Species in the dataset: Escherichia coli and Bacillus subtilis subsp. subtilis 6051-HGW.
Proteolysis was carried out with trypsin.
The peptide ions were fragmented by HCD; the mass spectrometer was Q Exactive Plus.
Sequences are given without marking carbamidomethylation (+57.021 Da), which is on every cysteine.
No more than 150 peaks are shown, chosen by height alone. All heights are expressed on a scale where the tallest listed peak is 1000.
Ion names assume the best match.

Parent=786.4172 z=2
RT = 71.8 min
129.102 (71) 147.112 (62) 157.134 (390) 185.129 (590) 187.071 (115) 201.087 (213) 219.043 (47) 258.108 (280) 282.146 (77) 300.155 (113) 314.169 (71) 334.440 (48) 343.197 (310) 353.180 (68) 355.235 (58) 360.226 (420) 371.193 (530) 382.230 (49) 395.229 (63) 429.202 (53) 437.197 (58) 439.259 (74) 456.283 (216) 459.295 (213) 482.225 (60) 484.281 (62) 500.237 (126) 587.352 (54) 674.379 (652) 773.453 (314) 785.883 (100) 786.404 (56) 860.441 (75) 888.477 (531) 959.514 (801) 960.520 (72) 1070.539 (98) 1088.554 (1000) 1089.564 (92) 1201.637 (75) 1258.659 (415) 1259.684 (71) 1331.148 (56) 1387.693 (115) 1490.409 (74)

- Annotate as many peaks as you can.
  129.102: y1-H2O | 147.112: y1 | 157.134: a2 | 185.129: b2 | 187.071: EG internal | 201.087: AE internal | 258.108: AEG internal | 282.146: EGL-H2O internal | 300.155: EGL internal | 314.169: b3 | 343.197: y3-NH3 | 353.180: b4-H2O | 360.226: y3 | 371.193: b4 | 456.283: a5 | 459.295: y4 | 484.281: b5 | 587.352: y5 | 674.379: y6 | 773.453: y7 | 888.477: y8 | 959.514: y9 | 960.520: y9 isotope | 1070.539: y10-H2O | 1088.554: y10 | 1089.564: y10 isotope | 1201.637: y11 | 1258.659: y12 | 1387.693: y13

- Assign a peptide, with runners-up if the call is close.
  IAEGLEADVSQVNVK (confidence 99%)

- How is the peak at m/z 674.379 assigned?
  You are looking at y6 at m/z 674.379, which corresponds to the last 6 residues (SQVNVK), charge 1+.

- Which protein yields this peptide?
  2-C-methyl-D-erythritol 2,4-cyclodiphosphate synthase (ispF, Q06756, Bacillus subtilis), residues 117 to 131.

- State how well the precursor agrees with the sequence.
  We calculate m/z 786.4174, so the error is -0.3 ppm.

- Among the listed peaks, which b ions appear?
  b2, b3, b4 and b5.